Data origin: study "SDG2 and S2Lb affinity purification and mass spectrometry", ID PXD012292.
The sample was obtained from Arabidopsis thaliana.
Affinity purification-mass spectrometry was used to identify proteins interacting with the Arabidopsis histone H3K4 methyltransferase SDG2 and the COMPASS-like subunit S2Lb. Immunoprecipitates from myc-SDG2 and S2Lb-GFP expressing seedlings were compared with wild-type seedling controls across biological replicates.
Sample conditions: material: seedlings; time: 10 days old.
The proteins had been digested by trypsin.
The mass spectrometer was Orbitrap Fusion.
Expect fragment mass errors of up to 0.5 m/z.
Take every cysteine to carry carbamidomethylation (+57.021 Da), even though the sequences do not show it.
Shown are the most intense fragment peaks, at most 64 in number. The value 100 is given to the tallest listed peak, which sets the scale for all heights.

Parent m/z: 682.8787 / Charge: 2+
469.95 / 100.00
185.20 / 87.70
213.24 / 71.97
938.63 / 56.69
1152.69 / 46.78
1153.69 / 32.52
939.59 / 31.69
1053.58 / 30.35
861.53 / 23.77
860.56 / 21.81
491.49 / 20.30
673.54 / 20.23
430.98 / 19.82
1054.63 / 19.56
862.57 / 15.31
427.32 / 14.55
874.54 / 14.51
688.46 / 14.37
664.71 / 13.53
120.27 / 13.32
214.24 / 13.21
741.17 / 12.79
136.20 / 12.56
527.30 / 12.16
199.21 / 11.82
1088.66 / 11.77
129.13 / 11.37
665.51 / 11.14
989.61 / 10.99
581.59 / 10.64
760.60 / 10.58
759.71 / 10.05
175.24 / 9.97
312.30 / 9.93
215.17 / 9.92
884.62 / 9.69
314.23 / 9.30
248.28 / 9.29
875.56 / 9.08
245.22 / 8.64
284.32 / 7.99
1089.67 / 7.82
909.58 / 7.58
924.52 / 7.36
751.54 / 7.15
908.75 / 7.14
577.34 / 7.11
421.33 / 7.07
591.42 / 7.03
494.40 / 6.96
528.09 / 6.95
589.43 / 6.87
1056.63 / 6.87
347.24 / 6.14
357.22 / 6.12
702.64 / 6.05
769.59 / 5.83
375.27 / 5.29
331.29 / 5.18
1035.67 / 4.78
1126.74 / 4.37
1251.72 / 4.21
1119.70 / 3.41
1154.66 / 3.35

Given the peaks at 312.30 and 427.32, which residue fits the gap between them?
The spacing comes out at 115.02. That corresponds to aspartate (D), residue mass 115.03.

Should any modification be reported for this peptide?
Yes. Present: oxidation on M6.

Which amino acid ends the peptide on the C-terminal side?
The residue is lysine (K).

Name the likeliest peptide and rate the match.
LVVDPM(ox)LSFVTK
Chance of being right: 0.99

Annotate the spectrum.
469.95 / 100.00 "y8++"
185.20 / 87.70 "a2"
213.24 / 71.97 "b2"
938.63 / 56.69 "y8"
1152.69 / 46.78 "y10"
1153.69 / 32.52 "y10 iso1"
939.59 / 31.69 "y8 iso1"
1053.58 / 30.35 "y9"
861.53 / 23.77 "none"
860.56 / 21.81 "none"
491.49 / 20.30 "none"
673.54 / 20.23 "none"
430.98 / 19.82 "none"
1054.63 / 19.56 "y9 iso1"
862.57 / 15.31 "none"
427.32 / 14.55 "b4"
874.54 / 14.51 "none"
688.46 / 14.37 "none"
664.71 / 13.53 "none"
120.27 / 13.32 "immonium F"
214.24 / 13.21 "none"
741.17 / 12.79 "none"
136.20 / 12.56 "none"
527.30 / 12.16 "y9++"
199.21 / 11.82 "none"
1088.66 / 11.77 "none"
129.13 / 11.37 "y1-H2O"
665.51 / 11.14 "none"
989.61 / 10.99 "none"
581.59 / 10.64 "y5"
760.60 / 10.58 "none"
759.71 / 10.05 "none"
175.24 / 9.97 "none"
312.30 / 9.93 "b3"
215.17 / 9.92 "none"
884.62 / 9.69 "none"
314.23 / 9.30 "none"
248.28 / 9.29 "y2"
875.56 / 9.08 "none"
245.22 / 8.64 "none"
284.32 / 7.99 "a3"
1089.67 / 7.82 "none"
909.58 / 7.58 "none"
924.52 / 7.36 "none"
751.54 / 7.15 "none"
908.75 / 7.14 "none"
577.34 / 7.11 "none"
421.33 / 7.07 "y7++"
591.42 / 7.03 "none"
494.40 / 6.96 "y4"
528.09 / 6.95 "none"
589.43 / 6.87 "none"
1056.63 / 6.87 "none"
347.24 / 6.14 "y3"
357.22 / 6.12 "none"
702.64 / 6.05 "none"
769.59 / 5.83 "none"
375.27 / 5.29 "none"
331.29 / 5.18 "none"
1035.67 / 4.78 "y9-H2O"
1126.74 / 4.37 "none"
1251.72 / 4.21 "y11"
1119.70 / 3.41 "none"
1154.66 / 3.35 "none"

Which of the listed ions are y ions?
y2, y3, y4, y5, y7, y8, y9, y10 and y11.

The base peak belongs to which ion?
The peak at m/z 469.95 is the ion y8++, which here means the last 8 residues (PMLSFVTK), charge 2+.

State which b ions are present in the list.
b2, b3 and b4.

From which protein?
Conserved oligomeric Golgi complex subunit 3 (COG3, F4HQ84), residues 655 to 666; it is shared, with other genes numbering 2.